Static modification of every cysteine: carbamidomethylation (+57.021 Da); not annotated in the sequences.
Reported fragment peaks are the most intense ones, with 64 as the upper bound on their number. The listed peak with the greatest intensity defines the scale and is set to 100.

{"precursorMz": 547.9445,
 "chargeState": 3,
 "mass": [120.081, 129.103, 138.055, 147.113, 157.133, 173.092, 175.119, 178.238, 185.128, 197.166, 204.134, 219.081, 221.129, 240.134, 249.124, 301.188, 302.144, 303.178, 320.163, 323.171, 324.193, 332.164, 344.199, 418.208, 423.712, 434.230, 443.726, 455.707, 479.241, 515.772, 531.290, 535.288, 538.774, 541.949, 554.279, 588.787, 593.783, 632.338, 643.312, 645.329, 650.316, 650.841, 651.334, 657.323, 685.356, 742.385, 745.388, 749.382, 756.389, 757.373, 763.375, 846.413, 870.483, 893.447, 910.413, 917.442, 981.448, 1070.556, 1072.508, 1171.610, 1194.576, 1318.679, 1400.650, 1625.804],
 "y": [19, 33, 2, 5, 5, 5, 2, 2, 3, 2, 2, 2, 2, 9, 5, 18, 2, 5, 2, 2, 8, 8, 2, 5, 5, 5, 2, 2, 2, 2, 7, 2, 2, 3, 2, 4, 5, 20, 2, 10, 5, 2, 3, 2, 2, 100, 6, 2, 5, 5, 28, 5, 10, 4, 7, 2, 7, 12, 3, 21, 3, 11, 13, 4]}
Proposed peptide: KLDVNN[+0.9840]AHVDSFPGK
Posterior probability: 0.95
PTMs: deamidation on N6
Formula: C72H112N20O24
Error: -2.5 ppm
Matched intensity: 29%
Peak annotations: y1-H2O (129.103), imm. F (120.081), y3 (301.188), y13 (1400.650), y1 (147.113), y14^2 (757.373), b7 (756.389), y11^2 (593.783), y6 (650.316), b8 (893.447), b11-H2O^2 (588.787), b11 (1194.576), parent-H2O^3 (541.949), y10 (1072.508), y7 (749.382), b10^2 (554.279), y2 (204.134), y8^2 (443.726), y9^2 (479.241), b6 (685.356), y12^2 (643.312), y5 (535.288)

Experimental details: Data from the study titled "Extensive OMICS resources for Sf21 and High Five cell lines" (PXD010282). Species in the dataset: Spodoptera frugiperda and Trichoplusia ni. Experimental condition: strain: High Five; material: cells; extract: tryptic peptides, high pH reversed-phase prefractionated; method: MaxQuant Andromeda peak list, HCD FTMS. The sample was digested using trypsin. Fragments with a clear isotope pattern were recalculated as singly charged ions.